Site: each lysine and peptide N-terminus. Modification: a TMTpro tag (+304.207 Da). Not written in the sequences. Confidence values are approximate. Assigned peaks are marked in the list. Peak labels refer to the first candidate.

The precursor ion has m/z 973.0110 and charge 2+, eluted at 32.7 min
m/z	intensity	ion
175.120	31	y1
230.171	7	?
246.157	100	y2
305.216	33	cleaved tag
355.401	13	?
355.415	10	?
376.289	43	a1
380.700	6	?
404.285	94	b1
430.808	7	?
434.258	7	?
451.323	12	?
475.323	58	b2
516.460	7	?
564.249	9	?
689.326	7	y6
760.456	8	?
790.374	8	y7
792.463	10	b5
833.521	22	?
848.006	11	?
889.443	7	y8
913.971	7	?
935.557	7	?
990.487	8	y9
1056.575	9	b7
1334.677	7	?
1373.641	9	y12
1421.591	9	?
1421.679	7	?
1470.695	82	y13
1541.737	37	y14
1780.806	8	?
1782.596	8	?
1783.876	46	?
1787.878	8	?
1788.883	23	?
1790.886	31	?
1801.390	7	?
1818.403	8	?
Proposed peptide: VAPGYYTVTAEQDAR
Match probability: 0.99
Mods: only the fixed ones
Chemical formula: C80[13C]7H134N20[15N]2O28
Mass error: +8.3 ppm
Intensity explained: 65%
Bond coverage: 10 of 14
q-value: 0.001
From protein: Integrin beta-4 (Itgb4, A2A863)
Location: 918-932
Precursor neutral mass: 1944.007 Da

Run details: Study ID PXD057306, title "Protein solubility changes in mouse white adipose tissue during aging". The sample under study is from Mus musculus. Conditions of this sample: run type: fraction series; material: white adipose tissue; fraction: basic pH reverse phase fraction 26. The digesting enzyme was trypsin. Setup: Q Exactive HF, HCD.